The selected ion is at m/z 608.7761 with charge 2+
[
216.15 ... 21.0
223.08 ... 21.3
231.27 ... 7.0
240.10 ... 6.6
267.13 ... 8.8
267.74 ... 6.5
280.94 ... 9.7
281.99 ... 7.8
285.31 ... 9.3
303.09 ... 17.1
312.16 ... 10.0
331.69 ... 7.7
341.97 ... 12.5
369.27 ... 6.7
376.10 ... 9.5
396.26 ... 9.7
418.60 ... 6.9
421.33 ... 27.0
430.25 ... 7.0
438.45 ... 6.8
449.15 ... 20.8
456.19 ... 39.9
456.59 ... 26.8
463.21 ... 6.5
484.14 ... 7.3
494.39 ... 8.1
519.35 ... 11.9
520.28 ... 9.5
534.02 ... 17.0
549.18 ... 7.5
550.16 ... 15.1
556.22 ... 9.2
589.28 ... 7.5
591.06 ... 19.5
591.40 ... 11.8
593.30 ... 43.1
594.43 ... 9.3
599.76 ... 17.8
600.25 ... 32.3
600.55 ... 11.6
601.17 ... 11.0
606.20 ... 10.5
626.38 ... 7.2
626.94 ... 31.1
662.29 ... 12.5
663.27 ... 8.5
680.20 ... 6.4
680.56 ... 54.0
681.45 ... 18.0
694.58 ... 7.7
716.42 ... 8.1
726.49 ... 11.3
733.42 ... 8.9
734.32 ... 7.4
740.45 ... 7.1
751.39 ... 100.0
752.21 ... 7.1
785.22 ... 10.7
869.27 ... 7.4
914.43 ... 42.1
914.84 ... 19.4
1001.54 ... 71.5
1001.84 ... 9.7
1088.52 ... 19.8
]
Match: QSSYASHSGHR
Probability: 0.99
Error: -0.4 ppm
Share of listed intensity explained: 53%
Cleavages seen: 9 of 10
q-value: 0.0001
Residues whose order the peaks leave open: H10-R11
Peaks accounted for: 216.15 [b2]; 303.09 [b3]; 312.16 [y2]; 331.69 [y6-H2O++]; 369.27 [y3]; 449.15 [b4-NH3]; 456.19 [y4]; 519.35 [b5-H2O]; 593.30 [y5]; 594.43 [y5 isotope]; 600.25 [precursor-H2O++]; 606.20 [b6-H2O]; 680.56 [y6]; 681.45 [y6 isotope]; 733.42 [y7-H2O]; 751.39 [y7]; 752.21 [y7 isotope]; 914.43 [y8]; 1001.54 [y9]; 1088.52 [y10]

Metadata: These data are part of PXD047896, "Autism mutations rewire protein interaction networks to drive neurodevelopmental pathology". The sample was sourced from Homo sapiens. Sample details: method: Orbitrap Fusion Lumos, label-free. Proteins were proteolysed with trypsin. Ions fragmented via HCD. Fragments were measured at unit resolution, so match them within 0.5 m/z.